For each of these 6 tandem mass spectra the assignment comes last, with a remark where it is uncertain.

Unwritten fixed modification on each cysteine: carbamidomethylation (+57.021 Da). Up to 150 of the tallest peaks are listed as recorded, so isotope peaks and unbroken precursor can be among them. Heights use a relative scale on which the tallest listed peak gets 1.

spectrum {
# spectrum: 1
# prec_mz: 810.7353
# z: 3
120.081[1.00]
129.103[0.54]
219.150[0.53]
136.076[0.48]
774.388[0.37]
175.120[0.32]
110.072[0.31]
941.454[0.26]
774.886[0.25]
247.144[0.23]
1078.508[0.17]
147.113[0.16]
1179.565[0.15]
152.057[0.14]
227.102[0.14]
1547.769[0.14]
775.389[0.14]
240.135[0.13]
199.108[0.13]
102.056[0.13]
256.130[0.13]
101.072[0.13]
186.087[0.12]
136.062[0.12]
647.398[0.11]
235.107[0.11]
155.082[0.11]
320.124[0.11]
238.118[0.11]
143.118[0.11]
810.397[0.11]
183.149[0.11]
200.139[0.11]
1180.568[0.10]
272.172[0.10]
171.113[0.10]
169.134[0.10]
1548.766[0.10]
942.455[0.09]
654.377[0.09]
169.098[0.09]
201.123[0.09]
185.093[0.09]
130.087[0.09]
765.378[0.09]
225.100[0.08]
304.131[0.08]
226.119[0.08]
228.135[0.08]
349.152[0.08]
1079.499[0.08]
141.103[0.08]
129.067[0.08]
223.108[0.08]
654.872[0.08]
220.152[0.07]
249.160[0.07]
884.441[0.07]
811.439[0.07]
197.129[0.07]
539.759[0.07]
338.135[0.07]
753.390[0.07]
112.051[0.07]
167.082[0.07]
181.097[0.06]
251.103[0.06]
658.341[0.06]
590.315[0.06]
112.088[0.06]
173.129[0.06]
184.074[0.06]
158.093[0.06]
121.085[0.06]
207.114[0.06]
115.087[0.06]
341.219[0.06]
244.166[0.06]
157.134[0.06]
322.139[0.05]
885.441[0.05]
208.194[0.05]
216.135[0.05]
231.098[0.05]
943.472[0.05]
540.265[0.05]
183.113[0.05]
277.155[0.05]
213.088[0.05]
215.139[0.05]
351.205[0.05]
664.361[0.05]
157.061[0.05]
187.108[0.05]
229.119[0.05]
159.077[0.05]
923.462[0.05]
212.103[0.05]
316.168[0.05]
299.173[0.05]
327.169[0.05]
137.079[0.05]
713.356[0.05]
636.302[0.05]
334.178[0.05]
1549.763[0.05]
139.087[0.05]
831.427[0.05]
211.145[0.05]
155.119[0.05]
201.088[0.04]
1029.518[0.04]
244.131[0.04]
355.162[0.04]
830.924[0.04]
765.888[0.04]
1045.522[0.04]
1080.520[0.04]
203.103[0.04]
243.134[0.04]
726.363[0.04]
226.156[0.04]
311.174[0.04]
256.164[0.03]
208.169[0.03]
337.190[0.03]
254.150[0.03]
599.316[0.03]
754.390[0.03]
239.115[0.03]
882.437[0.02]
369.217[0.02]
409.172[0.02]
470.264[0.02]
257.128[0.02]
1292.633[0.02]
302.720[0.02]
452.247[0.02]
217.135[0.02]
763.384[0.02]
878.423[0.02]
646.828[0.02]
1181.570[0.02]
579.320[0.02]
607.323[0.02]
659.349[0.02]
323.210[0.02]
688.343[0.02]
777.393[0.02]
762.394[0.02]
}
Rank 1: VFSSYANLPGTITHGMYSSAAVR picked at isotope +1 (probable)
Modifications: none; Chemical formula: C108H165N29O33S; Calculated monoisotopic mass: 2428.1845 Da; Bond coverage: 13 of 22; Residues the ladder does not order: V1-F2, S4-Y5, A6-N7, P9-T11, S18-V22
Explained peaks:
110.072: immonium H
112.088: immonium R-NH3
120.081: immonium F
121.085: immonium F M+1
136.076: immonium Y
137.079: immonium Y M+1
143.118: AV-CO internal
155.082: PG internal
158.093: y1-NH3
159.077: GT internal
171.113: AV internal
175.120: y1
183.149: LP-CO internal
186.087: AN internal
197.129: TI-H2O internal
200.139: NL-CO internal
207.114: FS-CO internal
211.145: LP internal
215.139: TI internal
219.150: a2
220.152: a2 M+1
223.108: SY-CO internal
228.135: NL internal
235.107: FS internal
238.118: PGT-H2O internal
239.115: TH internal
247.144: b2
251.103: SY internal
256.130: PGT internal
299.173: ANL internal
304.131: FSS-H2O internal
316.168: b3-H2O
320.124: SSY-H2O internal
322.139: FSS internal
334.178: b3
338.135: SSY internal
349.152: YAN internal
369.217: LPGT internal
409.172: SSYA internal
470.264: PGTIT internal
539.759: y10^2+
540.265: y10^2+ M+1
590.315: y6
607.323: PGTITH internal
646.828: y12^2+
688.343: y13-H2O^2+
753.390: y7
754.390: y7 M+1
765.378: y15-H2O^2+
774.388: y15^2+
774.886: y15^2+ M+1
775.389: y15^2+ M+2
830.924: y16^2+
831.427: y16^2+ M+1
882.437: b8
884.441: y8
885.441: y8 M+1
923.462: y18^2+
941.454: y9
942.455: y9 M+1
1078.508: y10
1179.565: y11
1180.568: y11 M+1
1181.570: y11 M+2
1292.633: y12
1547.769: y15
1548.766: y15 M+1
1549.763: y15 M+2

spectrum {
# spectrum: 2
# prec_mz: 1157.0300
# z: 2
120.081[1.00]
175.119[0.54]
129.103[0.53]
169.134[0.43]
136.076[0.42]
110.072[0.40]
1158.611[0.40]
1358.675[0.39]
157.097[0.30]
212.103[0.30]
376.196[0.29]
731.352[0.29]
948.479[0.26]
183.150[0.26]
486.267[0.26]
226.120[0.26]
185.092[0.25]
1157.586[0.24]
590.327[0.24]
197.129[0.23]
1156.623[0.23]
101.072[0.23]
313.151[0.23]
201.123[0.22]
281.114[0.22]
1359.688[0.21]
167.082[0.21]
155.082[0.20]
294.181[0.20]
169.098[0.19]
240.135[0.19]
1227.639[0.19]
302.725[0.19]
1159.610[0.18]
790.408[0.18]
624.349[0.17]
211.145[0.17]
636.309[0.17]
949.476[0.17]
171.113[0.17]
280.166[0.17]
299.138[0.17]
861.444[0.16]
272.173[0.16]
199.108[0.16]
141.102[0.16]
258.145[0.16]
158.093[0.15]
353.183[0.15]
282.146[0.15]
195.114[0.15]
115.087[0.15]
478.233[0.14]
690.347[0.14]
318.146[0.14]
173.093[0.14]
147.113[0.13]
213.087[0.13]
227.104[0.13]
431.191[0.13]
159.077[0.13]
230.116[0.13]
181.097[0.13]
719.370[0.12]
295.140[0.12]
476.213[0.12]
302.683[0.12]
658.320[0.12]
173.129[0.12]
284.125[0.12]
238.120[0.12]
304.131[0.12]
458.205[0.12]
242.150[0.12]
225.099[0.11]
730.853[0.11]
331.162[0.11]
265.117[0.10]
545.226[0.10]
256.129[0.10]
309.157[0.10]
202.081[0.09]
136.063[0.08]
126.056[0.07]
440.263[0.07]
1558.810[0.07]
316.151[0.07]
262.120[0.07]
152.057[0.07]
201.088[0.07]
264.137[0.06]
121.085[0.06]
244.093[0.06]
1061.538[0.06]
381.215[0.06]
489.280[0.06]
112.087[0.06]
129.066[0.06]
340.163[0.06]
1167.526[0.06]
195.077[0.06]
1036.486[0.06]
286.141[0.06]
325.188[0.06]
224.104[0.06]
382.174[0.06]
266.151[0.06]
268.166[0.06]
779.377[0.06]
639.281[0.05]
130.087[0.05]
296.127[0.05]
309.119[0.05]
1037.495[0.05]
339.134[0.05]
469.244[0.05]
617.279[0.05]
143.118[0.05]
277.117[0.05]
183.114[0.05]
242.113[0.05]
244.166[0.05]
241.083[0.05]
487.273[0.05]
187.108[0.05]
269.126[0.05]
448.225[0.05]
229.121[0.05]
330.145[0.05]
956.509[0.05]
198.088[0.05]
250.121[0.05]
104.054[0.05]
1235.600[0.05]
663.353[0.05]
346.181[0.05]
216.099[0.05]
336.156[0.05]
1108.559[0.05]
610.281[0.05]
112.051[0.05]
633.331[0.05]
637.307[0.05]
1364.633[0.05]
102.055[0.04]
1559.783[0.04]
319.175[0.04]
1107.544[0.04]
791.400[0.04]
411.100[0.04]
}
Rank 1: GTATYYSIMS(ph)PISAAETISNR (secure)
Modifications: phosphorylation on S10; Chemical formula: C96H154N25O37PS; Calculated monoisotopic mass: 2312.0396 Da; Precursor mass error: +2.5 ppm; Bond coverage: 11 of 20; Organism: Neurospora crassa; Residues the ladder does not order: G1-T2, Y5-I12, S19-N20
Explained peaks:
102.055: immonium E
104.054: immonium M
112.087: immonium R-NH3
136.076: immonium Y
158.093: y1-NH3
159.077: b2
175.119: y1
212.103: b3-H2O
230.116: b3
313.151: b4-H2O
318.146: ATY-H2O internal
331.162: b4
336.156: ATY internal
376.196: y3
476.213: b5-H2O
489.280: y4
590.327: y5
639.281: b6-H2O
719.370: y6
790.408: y7
861.444: y8
948.479: y9
949.476: y9 M+1
1227.639: y12-H3PO4
1358.675: y13-H3PO4
1359.688: y13-H3PO4 M+1

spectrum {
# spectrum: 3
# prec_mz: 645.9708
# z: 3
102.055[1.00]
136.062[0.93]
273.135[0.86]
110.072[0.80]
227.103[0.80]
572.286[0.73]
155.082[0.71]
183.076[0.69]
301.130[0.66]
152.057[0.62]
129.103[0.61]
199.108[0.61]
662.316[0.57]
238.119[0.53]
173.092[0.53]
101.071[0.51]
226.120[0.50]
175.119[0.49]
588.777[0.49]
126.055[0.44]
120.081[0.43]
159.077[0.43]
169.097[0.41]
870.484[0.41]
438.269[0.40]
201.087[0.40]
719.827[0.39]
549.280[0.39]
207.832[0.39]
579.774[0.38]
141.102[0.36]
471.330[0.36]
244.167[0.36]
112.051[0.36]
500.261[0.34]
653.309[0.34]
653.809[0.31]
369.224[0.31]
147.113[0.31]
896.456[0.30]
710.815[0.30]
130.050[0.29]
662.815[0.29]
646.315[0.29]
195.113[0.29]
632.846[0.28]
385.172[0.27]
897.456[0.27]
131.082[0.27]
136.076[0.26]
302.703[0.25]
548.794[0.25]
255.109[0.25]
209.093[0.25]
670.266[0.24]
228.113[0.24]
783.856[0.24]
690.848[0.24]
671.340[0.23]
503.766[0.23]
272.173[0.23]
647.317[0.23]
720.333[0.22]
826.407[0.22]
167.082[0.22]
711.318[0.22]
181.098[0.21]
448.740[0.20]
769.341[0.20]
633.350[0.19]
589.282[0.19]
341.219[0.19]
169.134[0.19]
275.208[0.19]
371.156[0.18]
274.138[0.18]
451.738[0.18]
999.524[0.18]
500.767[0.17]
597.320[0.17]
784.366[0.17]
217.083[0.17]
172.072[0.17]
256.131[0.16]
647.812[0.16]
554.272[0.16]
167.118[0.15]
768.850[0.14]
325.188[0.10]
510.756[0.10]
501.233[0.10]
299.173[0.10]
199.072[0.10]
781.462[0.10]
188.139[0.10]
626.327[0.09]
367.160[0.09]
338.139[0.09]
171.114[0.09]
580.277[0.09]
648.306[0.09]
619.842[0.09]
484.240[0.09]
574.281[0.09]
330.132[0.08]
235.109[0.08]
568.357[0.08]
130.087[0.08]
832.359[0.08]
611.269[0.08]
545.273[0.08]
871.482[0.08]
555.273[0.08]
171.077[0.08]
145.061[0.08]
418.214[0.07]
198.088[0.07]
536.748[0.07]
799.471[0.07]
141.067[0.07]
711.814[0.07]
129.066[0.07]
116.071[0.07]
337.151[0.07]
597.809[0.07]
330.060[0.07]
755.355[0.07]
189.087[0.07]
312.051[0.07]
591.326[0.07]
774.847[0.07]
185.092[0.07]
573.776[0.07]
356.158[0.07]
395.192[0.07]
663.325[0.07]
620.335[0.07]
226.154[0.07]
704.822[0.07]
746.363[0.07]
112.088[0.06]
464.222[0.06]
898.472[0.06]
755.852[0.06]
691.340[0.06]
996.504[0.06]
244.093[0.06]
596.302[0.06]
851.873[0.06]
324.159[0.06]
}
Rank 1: EAEPEPASEVASTS(ph)PVKK (uncertain); alternatively EAEPEPASEVAS(ph)TSPVKK (outside chance); alternatively EAEPEPASEVAST(ph)SPVKK (outside chance)
Organism: Neurospora crassa
Explained peaks for the leading candidate:
102.055: a1
129.103: y1-H2O
130.087: y1-NH3
147.113: y1
173.092: a2
183.076: b2-H2O
201.087: b2
275.208: y2
330.132: b3
471.330: y4
554.272: y10-H2O^2+
690.848: y13^2+
746.363: y14-H2O^2+
799.471: y8-H3PO4
826.407: y7

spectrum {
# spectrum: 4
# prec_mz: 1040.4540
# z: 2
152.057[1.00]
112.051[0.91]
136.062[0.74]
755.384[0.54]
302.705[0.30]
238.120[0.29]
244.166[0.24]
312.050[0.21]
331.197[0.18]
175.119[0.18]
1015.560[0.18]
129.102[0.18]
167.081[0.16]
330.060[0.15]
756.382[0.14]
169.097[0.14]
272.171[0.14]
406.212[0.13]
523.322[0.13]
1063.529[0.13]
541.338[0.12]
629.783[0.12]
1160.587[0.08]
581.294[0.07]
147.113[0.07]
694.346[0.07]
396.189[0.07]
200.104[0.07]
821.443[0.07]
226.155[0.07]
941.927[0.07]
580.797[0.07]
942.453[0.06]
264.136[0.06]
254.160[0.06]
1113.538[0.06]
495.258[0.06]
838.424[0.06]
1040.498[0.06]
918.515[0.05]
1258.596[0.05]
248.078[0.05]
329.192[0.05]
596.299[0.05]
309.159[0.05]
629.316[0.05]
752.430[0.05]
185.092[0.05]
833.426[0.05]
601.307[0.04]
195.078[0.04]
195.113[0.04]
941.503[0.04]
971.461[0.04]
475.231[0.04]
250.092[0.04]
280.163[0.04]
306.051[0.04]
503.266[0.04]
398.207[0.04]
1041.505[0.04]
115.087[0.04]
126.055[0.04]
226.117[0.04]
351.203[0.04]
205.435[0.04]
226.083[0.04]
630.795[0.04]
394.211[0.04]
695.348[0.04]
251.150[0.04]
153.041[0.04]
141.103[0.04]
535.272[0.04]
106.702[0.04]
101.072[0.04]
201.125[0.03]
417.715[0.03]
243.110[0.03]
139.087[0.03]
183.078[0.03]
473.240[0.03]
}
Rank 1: LSSANGAAQS(ph)PPS(ph)PNPISPK (probable)
Modifications: phosphorylation on S10 and phosphorylation on S13; Chemical formula: C82H136N24O35P2; Calculated monoisotopic mass: 2078.9075 Da; Precursor mass error: -6.8 ppm; Bond coverage: 9 of 19; Organism: Neurospora crassa; Residues the ladder does not order: L1-S2, S3-N5, G6-A7, A8-S10, P11-S13, P14-N15, P16-I17
Explained peaks:
101.072: immonium Q
129.102: y1-H2O
147.113: y1
201.125: b2
226.155: y2-H2O
244.166: y2
331.197: y3
473.240: b5
523.322: y5-H2O
541.338: y5
601.307: b7
752.430: y7
821.443: y8-H3PO4
918.515: y9-H3PO4
1015.560: y10-H3PO4
1063.529: b12-H3PO4
1113.538: y10

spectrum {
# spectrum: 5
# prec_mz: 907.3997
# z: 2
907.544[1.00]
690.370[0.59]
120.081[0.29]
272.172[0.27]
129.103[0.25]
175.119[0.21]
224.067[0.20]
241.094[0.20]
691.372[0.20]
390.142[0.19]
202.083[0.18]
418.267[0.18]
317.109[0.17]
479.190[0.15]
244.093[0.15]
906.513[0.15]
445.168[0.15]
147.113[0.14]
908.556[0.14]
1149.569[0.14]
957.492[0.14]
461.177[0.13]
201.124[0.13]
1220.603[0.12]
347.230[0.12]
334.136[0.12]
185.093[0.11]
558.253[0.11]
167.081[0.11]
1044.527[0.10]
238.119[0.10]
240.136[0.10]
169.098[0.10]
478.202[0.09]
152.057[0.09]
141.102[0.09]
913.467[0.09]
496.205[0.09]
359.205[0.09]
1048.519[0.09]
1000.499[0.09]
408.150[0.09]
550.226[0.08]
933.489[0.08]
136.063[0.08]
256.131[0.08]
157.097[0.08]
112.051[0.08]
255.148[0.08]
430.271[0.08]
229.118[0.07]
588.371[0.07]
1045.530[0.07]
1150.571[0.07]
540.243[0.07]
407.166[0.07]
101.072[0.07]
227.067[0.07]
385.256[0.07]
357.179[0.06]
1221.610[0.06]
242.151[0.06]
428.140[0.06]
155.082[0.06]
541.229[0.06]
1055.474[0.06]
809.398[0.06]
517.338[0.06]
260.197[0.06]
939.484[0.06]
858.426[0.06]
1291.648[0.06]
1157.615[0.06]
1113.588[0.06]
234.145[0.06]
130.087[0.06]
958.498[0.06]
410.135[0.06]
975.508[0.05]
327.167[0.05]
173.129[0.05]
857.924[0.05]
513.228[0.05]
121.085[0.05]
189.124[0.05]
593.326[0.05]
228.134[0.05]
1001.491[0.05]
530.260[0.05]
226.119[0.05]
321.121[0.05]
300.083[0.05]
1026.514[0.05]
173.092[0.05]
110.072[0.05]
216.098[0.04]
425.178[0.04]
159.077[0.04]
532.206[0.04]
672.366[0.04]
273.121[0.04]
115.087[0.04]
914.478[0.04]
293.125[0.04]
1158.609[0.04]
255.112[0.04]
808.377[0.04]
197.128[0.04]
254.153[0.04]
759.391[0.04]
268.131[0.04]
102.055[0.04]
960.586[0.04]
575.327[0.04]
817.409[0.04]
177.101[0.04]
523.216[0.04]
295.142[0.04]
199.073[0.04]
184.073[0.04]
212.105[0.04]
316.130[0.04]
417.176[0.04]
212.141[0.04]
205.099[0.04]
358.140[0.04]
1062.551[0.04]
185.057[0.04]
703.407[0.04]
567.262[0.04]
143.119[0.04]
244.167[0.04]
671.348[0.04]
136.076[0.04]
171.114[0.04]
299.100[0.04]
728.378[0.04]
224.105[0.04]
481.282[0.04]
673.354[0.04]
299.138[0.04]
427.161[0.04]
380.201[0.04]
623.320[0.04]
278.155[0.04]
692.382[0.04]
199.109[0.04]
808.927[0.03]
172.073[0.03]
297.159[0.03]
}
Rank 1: SNGPS(ph)AATDTEDAVASLK (uncertain); alternatively S(ph)NGPSAATDTEDAVASLK (uncertain)
Organism: Neurospora crassa
Explained peaks for the leading candidate:
102.055: immonium E
129.103: y1-H2O
130.087: y1-NH3
147.113: y1
184.073: b2-H2O
185.057: b2-NH3
202.083: b2
241.094: b3-H2O
260.197: y2
347.230: y3
418.267: y4
425.178: b5-H3PO4
517.338: y5
588.371: y6
703.407: y7
933.489: y9
1048.519: y10
1149.569: y11
1150.571: y11 M+1
1220.603: y12
1221.610: y12 M+1
1291.648: y13

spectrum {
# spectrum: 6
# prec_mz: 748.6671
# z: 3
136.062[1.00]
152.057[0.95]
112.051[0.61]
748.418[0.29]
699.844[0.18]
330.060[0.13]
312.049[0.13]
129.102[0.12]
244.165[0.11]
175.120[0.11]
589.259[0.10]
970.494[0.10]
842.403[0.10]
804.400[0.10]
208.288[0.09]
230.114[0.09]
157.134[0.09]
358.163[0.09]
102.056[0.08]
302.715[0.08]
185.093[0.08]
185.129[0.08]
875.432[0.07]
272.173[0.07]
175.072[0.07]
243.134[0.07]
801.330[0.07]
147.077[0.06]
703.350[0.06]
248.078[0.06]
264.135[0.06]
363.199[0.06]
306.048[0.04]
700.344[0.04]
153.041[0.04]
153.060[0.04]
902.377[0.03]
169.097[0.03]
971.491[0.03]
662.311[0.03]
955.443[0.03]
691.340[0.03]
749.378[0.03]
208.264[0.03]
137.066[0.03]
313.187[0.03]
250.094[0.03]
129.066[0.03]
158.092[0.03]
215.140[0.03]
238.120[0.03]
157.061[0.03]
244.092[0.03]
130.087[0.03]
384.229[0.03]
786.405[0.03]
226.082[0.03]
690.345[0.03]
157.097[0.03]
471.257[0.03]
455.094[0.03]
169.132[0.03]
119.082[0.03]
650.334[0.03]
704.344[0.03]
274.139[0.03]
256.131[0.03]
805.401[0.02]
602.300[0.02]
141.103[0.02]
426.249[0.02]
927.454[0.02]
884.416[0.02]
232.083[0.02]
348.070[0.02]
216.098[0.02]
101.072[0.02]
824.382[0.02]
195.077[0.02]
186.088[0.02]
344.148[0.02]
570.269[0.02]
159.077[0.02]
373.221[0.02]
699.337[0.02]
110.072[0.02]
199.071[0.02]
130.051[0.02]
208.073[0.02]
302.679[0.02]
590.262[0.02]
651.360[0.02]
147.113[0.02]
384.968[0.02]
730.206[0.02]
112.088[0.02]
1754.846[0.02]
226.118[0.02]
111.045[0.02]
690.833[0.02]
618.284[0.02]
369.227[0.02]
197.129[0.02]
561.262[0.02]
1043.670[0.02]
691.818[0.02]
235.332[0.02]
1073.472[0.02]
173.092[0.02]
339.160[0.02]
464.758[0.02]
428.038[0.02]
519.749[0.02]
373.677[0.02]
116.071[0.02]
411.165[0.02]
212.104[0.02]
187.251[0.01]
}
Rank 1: SSEERPPTATTNATTMSAS(ph)PK (probable); alternatively SSEERPPTATTNATTMS(ph)ASPK (outside chance)
Modifications: phosphorylation on S19; Chemical formula: C87H147N26O39PS; Calculated monoisotopic mass: 2242.9777 Da; Precursor mass error: +0.8 ppm; Bond coverage: 9 of 20; Organism: Neurospora crassa; Residues the ladder does not order: E3-R5, P6-T8, T10-A13, T15-A18
Explained peaks for the leading candidate:
102.056: immonium E
112.088: immonium R-NH3
129.102: y1-H2O
130.087: y1-NH3
147.077: a2
147.113: y1
157.061: b2-H2O
157.097: y3-H3PO4^2+
175.072: b2
244.165: y2
313.187: y3-H3PO4
384.229: y4-H3PO4
411.165: y3
471.257: y5-H3PO4
519.749: b10-H2O^2+
561.262: a5
570.269: b11-H2O^2+
589.259: b5
590.262: b5 M+1
602.300: y6-H3PO4
703.350: y7-H3PO4
801.330: y7
804.400: y8-H3PO4
805.401: y8-H3PO4 M+1
875.432: y9-H3PO4
884.416: b8
902.377: y8
927.454: a9
955.443: b9

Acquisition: Sample source (organism): Neurospora crassa. Enzymatic digestion was performed using trypsin. Instrument: Q Exactive.